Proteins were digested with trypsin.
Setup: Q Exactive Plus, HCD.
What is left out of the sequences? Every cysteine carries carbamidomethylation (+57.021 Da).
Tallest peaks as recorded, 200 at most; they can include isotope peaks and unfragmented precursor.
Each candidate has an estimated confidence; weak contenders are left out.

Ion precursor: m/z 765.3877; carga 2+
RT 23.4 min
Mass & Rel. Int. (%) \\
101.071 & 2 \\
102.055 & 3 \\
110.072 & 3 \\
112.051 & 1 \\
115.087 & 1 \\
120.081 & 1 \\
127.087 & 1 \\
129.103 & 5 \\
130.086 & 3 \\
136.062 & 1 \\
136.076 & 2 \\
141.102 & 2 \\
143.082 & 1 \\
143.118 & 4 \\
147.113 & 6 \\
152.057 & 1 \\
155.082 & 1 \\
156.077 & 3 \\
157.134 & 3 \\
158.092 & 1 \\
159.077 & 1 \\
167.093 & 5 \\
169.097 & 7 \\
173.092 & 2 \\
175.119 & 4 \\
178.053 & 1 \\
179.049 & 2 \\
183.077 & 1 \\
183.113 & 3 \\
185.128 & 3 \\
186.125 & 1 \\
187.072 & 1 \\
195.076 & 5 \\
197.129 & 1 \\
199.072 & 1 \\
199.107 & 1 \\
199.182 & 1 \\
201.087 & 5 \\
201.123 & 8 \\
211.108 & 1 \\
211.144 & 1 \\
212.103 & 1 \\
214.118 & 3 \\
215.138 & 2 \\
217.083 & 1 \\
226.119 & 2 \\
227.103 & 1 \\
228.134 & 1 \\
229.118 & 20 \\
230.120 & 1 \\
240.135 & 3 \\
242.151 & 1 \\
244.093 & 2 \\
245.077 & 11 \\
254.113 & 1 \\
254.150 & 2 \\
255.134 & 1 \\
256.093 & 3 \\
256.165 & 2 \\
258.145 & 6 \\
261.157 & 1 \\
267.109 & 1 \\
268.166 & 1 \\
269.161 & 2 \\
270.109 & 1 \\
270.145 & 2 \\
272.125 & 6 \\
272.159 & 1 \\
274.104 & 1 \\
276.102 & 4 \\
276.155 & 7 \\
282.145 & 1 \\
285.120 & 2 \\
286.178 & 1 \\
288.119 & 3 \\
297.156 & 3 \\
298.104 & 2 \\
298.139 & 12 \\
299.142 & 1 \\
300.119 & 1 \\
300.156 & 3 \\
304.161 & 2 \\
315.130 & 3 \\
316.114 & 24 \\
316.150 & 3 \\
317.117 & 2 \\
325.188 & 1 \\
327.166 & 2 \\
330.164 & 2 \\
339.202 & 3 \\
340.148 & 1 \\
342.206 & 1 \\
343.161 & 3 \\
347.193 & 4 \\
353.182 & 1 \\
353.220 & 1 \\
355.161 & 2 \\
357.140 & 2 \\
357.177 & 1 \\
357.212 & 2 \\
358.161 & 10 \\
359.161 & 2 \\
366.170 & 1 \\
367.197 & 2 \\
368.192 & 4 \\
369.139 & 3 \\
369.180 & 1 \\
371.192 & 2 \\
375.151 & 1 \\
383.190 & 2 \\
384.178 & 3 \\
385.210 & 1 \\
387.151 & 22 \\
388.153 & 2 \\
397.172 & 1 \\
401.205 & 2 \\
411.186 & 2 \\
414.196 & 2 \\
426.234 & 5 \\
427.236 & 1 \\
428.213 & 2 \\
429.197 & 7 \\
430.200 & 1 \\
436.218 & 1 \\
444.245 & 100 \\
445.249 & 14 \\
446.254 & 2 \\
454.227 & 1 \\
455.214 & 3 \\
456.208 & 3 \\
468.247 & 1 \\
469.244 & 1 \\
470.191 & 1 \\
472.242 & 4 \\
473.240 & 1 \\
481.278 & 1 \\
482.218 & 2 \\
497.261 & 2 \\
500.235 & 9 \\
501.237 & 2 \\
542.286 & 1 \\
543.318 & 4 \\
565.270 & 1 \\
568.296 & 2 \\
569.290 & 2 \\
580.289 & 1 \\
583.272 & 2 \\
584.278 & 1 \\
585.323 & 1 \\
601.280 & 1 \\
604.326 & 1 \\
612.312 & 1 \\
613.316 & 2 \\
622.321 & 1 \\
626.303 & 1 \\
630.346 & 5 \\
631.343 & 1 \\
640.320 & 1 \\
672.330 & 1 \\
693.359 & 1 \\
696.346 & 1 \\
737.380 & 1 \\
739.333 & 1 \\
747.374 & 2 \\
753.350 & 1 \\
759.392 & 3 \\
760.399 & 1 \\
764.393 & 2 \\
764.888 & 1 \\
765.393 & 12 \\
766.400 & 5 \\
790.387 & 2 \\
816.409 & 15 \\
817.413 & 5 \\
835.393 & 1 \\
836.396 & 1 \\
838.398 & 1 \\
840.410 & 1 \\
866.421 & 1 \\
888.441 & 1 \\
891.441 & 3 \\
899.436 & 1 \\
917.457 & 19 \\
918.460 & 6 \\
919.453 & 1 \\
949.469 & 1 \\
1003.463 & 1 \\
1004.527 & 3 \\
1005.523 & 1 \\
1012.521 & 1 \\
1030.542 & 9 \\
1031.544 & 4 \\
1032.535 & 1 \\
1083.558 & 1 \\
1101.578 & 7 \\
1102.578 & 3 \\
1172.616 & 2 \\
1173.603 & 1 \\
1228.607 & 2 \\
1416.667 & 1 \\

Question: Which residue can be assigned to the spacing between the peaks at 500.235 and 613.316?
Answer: The gap amounts to 113.081; the matching residue is leucine or isoleucine (L/I) at residue mass 113.084.

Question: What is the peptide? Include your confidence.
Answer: IDEAALTGESVPAEK (secure)

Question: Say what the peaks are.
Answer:
147.113 y1
276.155 y2
347.193 y3
444.245 y4
543.318 y5
630.346 y6
759.392 y7
816.409 y8
917.457 y9
1030.542 y10
1101.578 y11
1172.616 y12
229.118 b2
358.161 b3
429.197 b4
500.235 b5
613.316 b6
129.103 y1-H2O
130.086 y1-NH3
258.145 y2-H2O
426.234 y4-H2O
371.192 y7-H2O++
1083.558 y11-H2O
542.286 y11-H2O++
211.108 b2-H2O
340.148 b3-H2O
411.186 b4-H2O
201.123 a2
330.164 a3
401.205 a4
472.242 a5
585.323 a6
765.393 p++
115.087 int AA-CO
141.102 int PA-CO
143.082 int AA
157.134 int AL-CO
159.077 int TG
169.097 int PA
173.092 int EA-CO
183.077 int EA-H2O
185.128 int AL
187.072 int GE
197.129 int VP
199.072 int ES-H2O
201.087 int EA
215.138 int LT
217.083 int ES
245.077 int DE
254.113 int EAA-H2O
254.150 int LTG-H2O
256.093 int GES-H2O
256.165 int AAL
268.166 int VPA
270.109 int TGE-H2O
272.125 int EAA
272.159 int LTG
274.104 int GES
286.178 int ALT
288.119 int TGE
298.104 int DEA-H2O
298.139 int PAE
316.114 int DEA
316.150 int ESV
357.212 int AALT
375.151 int TGES
385.210 int EAAL
387.151 int DEAA
102.055 E immonium
230.120 b2 13C
299.142 int PAE 13C
317.117 int DEA 13C
359.161 b3 13C
388.153 int DEAA 13C
427.236 y4-H2O 13C
430.200 b4 13C
445.249 y4 13C
446.254 y4 13C2
501.237 b5 13C
760.399 y7 13C
817.413 y8 13C
918.460 y9 13C
1031.544 y10 13C
1102.578 y11 13C